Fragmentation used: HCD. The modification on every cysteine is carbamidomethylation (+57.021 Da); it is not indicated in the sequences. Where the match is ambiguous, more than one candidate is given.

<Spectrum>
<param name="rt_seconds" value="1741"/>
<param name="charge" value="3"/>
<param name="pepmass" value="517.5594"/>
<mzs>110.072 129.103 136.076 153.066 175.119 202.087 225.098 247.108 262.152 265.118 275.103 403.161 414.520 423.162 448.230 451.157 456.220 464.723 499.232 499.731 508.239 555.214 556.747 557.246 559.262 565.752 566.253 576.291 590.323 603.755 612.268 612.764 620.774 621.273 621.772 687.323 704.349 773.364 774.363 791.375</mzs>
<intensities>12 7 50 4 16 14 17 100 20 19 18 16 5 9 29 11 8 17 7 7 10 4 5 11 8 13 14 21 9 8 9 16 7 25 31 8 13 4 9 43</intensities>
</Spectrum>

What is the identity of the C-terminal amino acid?
Arginine [R].

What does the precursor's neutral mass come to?
1549.656 Da, which is the difference m/z − 1.00728 multiplied by 3.

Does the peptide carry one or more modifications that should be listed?
No, nothing to report.

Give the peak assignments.
110.072 is imm. H | 136.076 is imm. Y | 175.119 is y1 | 225.098 is internal SH | 262.152 is y2 | 265.118 is a2 | 275.103 is b2-H2O | 403.161 is b3-H2O | 448.230 is y3 | 464.723 is y7++ | 499.232 is y8-H2O++ | 499.731 is y8-NH3++ | 508.239 is y8++ | 556.747 is y9-H2O++ | 559.262 is y4-NH3 | 565.752 is y9++ | 566.253 is y9++ isotope | 576.291 is y4 | 620.774 is y10-H2O++ | 621.273 is y10-NH3++ | 621.772 is y10-NH3++ isotope | 687.323 is y5-NH3 | 704.349 is y5 | 773.364 is y6-H2O | 791.375 is y6

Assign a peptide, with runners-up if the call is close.
1) EYQDSHSQQWSR (high)

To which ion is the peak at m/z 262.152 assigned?
For m/z 262.152, the assignment is y2: the last 2 residues (SR), charge 1+.

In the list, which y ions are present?
y1, y2, y3, y4, y5, y6, y7, y8 and y9.

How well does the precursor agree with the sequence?
The m/z calculates to 517.5588, so the error is +1.2 ppm.